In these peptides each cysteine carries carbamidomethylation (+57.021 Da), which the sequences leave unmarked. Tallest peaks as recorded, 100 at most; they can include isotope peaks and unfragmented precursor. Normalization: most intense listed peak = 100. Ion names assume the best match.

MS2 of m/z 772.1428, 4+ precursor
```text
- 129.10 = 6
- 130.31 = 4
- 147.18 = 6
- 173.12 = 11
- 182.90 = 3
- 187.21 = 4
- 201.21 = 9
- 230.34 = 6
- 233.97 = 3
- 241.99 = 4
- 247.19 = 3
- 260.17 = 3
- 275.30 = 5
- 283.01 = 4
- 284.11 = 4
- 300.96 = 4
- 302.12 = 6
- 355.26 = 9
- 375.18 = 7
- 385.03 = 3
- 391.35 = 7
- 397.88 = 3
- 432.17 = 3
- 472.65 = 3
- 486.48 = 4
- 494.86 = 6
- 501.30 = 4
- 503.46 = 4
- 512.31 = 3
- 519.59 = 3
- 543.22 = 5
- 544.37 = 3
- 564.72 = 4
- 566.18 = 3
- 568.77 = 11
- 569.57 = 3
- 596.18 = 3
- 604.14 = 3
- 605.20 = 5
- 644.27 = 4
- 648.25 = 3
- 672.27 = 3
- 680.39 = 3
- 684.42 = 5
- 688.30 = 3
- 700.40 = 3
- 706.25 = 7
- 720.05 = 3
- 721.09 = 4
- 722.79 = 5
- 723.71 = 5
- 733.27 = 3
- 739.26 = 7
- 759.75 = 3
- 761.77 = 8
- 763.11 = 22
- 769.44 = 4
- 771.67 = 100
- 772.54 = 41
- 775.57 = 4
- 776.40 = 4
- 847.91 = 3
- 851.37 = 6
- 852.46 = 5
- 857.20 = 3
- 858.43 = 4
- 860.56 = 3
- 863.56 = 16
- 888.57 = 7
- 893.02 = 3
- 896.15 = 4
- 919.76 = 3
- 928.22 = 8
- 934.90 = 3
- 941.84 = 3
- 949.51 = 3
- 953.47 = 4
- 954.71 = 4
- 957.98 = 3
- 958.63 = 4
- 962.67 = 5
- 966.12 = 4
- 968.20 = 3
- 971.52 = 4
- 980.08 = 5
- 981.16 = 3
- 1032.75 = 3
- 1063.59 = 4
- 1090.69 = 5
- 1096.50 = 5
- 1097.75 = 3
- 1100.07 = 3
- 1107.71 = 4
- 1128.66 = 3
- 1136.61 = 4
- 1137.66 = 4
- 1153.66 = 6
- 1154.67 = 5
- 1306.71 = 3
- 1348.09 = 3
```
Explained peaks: 147.18 [y1 +K], 391.35 [y3 +ML], 863.56 [y7], 962.67 [y8 +V], 1136.61 [y10 +SS], 568.77 [y10^2], 775.57 [y14^2], 1306.71 [y25^2], 201.21 [b2 +TV], 888.57 [b9], 1153.66 [b12 +PPA], 355.26 [b4-H2O], 173.12 [a2], 860.56 [a9]
Peptide candidates: {"TVTATGQTKPPAPGQTQGDISSVSQEQMLK": "99%"}
Molecular formula: C129H217N37O48S
Monoisotopic mass: 3084.5397 Da
Error: +0.8 ppm
Cleavages seen: 10 of 29
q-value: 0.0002
Order not shown by the fragments: T1-V2, T3-T5, G6-K9, P10-A12, P13-T16, Q17-I20, S24-Q27, M28-L29

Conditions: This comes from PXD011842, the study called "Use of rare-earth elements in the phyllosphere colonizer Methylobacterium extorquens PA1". The sample is from Methylorubrum extorquens PA1. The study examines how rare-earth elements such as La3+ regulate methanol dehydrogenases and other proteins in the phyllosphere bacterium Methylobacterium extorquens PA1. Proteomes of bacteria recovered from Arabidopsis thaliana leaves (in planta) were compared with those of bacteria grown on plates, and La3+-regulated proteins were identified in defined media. Recorded for this sample: strain: PA1; material: bacterial cells. Proteolysis was carried out with trypsin. How were the spectra acquired? On Orbitrap Fusion, using HCD. Expect fragment mass errors of up to 0.5 m/z.